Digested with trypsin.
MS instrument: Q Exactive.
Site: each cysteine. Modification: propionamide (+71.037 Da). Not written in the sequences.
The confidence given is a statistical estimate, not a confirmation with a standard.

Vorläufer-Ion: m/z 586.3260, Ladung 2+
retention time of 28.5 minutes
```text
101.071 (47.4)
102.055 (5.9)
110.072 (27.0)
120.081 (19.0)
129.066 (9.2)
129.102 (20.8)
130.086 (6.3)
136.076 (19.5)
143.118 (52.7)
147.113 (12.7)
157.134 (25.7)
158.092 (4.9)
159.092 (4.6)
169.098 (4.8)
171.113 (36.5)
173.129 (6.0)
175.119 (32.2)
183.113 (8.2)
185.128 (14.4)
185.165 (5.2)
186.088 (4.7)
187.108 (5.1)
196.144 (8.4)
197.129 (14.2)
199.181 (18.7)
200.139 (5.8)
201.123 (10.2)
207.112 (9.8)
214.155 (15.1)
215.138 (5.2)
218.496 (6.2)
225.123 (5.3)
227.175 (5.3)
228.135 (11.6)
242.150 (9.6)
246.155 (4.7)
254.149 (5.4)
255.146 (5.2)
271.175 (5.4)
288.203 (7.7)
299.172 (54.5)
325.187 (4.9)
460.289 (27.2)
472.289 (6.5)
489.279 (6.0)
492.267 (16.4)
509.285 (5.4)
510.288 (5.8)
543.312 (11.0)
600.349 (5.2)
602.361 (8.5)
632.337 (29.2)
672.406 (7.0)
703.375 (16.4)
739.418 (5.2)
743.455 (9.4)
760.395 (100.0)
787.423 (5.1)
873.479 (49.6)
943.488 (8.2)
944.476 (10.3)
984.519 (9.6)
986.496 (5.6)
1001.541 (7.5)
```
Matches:
#1 GIQIGAGDTLAR	0.99
PTMs: none
Calculated mass: 1170.6357 Da
Mass error: +1.5 ppm
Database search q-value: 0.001
Cleavage: one end was not made by the enzyme
Order not fixed by the main ion series: G1-I2, G7-D8, T9-L10
Peaks accounted for: 760.395 -> y8; 299.172 -> b3; 143.118 -> a2; 873.479 -> y9; 101.071 -> imm. Q; 171.113 -> b2; 175.119 -> y1; 632.337 -> y6; 460.289 -> y4; 157.134 -> int(LA-CO); 492.267 -> y10-H2O^2+; 703.375 -> y7; 214.155 -> int(IQ-CO); 185.128 -> int(LA); 197.129 -> int(TL-H2O); 984.519 -> y10-NH3; 242.150 -> int(IQ); 129.066 -> int(GA); 1001.541 -> y10; 271.175 -> a3; 215.138 -> int(TL); 158.092 -> y1-NH3; 186.088 -> int(GAG); 246.155 -> y2